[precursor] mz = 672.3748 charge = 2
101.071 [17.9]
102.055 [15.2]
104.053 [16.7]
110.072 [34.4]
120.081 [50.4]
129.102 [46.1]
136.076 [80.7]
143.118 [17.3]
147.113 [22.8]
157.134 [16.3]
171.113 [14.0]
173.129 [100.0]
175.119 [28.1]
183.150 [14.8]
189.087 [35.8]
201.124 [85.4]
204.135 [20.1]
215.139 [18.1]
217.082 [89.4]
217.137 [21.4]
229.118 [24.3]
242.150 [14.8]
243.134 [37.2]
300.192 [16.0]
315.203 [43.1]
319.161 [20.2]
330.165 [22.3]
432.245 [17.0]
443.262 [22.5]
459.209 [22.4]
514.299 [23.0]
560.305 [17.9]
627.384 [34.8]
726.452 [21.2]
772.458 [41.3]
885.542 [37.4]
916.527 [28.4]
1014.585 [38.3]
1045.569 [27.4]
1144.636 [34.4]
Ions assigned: 147.113 y1, 204.135 y2, 319.161 y3, 432.245 y4, 560.305 y5, 772.458 y7, 885.542 y8, 1014.585 y9, 217.082 b2, 330.165 b3, 459.209 b4, 129.102 y1-H2O, 189.087 a2, 101.071 immonium Q, 102.055 immonium E
Call: SEIELVLQIN[Deamidated]GK 99%
Mods: deamidation on N10; Calculated monoisotopic mass: 1342.7344 Da; Explained intensity: 36%; Bond coverage: 9 of 11; Organism: Cupriavidus necator; Order not shown by the fragments: S1-E2, V6-L7

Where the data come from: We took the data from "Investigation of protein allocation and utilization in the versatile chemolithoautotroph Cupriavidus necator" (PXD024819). The sample material stems from Cupriavidus necator H16. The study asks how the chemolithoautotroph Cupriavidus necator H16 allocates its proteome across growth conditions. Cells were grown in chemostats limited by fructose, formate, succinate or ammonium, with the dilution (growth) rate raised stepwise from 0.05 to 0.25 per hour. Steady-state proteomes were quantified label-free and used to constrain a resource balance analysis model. Conditions of this sample: strain: H16 (DSM 428); genome: GCA_000009285.2; material: whole cells; setting: chemostat steady state; medium: minimal medium, ammonium limitation (fructose carbon source); dilution rate: 0.20 per hour. Enzyme used for proteolysis: trypsin. Spectra were recorded on Q Exactive HF using HCD fragmentation.